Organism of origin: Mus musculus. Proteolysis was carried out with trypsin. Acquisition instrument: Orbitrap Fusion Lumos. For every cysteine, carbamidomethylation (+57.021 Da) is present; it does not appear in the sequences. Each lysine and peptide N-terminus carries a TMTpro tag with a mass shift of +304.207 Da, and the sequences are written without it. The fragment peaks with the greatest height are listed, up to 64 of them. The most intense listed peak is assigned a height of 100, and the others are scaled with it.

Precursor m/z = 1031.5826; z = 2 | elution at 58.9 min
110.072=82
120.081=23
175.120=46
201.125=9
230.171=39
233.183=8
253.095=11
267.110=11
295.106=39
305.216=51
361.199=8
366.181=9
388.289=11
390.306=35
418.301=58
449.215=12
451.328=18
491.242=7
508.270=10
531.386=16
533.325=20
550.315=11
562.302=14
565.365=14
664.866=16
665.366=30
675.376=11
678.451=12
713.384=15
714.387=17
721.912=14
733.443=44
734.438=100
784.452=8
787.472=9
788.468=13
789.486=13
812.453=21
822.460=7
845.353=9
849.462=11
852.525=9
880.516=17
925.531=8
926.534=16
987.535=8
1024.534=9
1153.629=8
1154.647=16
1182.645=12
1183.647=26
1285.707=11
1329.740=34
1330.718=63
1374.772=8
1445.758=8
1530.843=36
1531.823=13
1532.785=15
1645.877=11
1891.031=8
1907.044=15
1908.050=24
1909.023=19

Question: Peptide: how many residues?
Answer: Residue count: 14.

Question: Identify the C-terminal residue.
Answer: Arginine, R.

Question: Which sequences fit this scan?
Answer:
- LLSDFPVHDLIFWR [99%]

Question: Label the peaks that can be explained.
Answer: Imm-H 110.072, Imm-F 120.081, y1 175.120, cleaved tag 305.216, y2 361.199, int. HDL 366.181, a1 390.306, b1 418.301, int. PVHD 449.215, y3-NH3 491.242, y3 508.270, b2 531.386, int. PVHDL 562.302, b9++ 664.866, y10++ 665.366, b4 733.443, y5 734.438, y6 849.462, b5 880.516, y9 1182.645

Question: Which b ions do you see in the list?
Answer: b1, b2, b4, b5 and b9.